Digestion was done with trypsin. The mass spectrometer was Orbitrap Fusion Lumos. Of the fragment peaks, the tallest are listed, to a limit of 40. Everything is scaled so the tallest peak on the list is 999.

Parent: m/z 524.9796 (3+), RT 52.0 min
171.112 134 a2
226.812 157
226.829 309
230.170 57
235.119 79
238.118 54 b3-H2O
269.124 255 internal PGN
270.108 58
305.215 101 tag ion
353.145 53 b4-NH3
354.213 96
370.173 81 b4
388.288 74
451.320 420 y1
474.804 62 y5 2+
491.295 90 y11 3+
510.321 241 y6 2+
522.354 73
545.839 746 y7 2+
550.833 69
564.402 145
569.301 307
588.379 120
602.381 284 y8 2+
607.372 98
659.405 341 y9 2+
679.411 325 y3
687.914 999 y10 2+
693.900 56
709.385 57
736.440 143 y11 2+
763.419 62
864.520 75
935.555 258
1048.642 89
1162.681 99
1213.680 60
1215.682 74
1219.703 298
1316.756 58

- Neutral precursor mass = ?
  1571.917 Da; that is (m/z − 1.00728) times 3.

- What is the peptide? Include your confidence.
  TPGNIAAIRPMK[TMTpro]
Match probability: 0.99